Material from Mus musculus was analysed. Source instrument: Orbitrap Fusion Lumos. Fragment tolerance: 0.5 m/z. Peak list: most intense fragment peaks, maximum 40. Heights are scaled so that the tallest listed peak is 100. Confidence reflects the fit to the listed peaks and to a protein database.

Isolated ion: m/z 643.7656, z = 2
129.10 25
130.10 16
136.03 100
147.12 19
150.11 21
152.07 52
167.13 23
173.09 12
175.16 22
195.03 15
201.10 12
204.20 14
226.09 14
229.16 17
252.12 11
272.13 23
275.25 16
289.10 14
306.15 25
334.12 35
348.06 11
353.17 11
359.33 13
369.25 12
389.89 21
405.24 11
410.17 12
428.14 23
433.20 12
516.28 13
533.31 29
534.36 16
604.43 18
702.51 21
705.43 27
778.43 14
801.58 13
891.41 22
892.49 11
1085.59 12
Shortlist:
  MS[Phospho]PGETAPFNR (0.99)
Molecular formula: C51H80N15O20PS; Monoisotopic mass: 1285.5162 Da; Mass error: +0.3 ppm; Cleavages seen: 6 of 10; Protein: 1-phosphatidylinositol 4,5-bisphosphate phosphodiesterase epsilon-1 (Plce1, Q8K4S1); Residues: 1689-1699; Protein's organism: Mus musculus; Neutral mass: 1285.517 Da
Peak identities: 533.31 (y_4); 705.43 (y_6); 272.13 (y_2-NH3); 891.41 (y_8); 175.16 (y_1); 604.43 (y_5); 289.10 (y_2); 516.28 (y_4-NH3); 201.10 (b_2-H3PO4); 353.17 (y_6²⁺); 892.49 (y_8 13C)